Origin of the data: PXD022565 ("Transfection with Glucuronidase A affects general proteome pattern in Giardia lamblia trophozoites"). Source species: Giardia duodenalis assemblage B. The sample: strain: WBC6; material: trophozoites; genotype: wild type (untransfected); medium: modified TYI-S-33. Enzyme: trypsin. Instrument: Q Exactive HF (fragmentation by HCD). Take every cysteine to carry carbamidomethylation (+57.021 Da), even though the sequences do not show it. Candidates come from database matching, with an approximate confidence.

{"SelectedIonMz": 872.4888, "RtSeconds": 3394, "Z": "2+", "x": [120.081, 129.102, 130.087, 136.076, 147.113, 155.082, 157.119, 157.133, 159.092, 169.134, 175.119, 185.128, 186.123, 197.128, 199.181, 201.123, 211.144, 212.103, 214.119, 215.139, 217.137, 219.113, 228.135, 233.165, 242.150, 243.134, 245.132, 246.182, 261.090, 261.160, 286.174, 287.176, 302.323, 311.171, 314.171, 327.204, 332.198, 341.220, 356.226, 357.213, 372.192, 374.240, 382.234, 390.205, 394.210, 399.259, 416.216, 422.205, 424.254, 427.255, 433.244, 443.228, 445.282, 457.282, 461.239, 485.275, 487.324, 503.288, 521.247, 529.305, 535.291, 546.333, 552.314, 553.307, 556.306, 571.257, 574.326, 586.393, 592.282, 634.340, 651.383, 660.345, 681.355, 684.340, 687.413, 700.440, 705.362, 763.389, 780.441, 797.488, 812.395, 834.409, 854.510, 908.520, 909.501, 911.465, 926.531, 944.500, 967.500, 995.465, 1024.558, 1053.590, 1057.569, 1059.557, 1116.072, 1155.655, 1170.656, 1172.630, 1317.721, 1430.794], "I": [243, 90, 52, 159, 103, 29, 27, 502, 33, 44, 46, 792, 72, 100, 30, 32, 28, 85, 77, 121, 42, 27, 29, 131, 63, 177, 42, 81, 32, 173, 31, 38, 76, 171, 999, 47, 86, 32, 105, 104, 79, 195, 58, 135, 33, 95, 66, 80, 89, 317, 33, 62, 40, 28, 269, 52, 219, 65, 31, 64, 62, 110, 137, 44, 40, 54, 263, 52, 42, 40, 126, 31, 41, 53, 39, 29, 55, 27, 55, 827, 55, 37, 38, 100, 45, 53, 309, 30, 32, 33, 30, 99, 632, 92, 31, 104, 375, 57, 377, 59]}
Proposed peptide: AIEIFIMEPNVLQVK
Chance of being right: 0.99
Chemical formula: C81H134N18O22S
Monoisotopic mass: 1742.9641 Da
Matched intensity: 77%
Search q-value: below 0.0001
From protein: Serine/threonine-protein phosphatase (QR46_2386, A0A132NU74)
Species: Giardia duodenalis
Interpreted peaks: 120.081 [immonium F], 129.102 [y1-H2O], 130.087 [y1-NH3], 147.113 [y1], 157.133 [a2], 185.128 [b2], 186.123 [int. NV-CO], 212.103 [int. PN], 214.119 [int. NV], 215.139 [int. IE-CO], 217.137 [int. IM-CO], 228.135 [int. QV], 233.165 [int. IF-CO], 242.150 [int. LQ], 243.134 [int. IE], 245.132 [int. IM], 246.182 [y2], 261.090 [int. ME], 261.160 [int. IF], 286.174 [a3], 311.171 [int. PNV], 314.171 [b3], 327.204 [int. NVL], 341.220 [int. VLQ], 356.226 [y3-H2O], 357.213 [y3-NH3], 372.192 [int. EIF-H2O], 374.240 [y3], 390.205 [int. EIF], 399.259 [a4], 424.254 [int. PNVL], 427.255 [b4], 487.324 [y4], 503.288 [int. IEIF], 521.247 [int. FIME], 546.333 [a5], 552.314 [int. PNVLQ], 556.306 [b5-H2O], 574.326 [b5], 586.393 [y5], 651.383 [int. PNVLQV], 687.413 [b6], 700.440 [y6], 797.488 [y7], 908.520 [y8-H2O], 909.501 [y8-NH3], 926.531 [y8], 1057.569 [y9], 1170.656 [y10], 1317.721 [y11], 1430.794 [y12]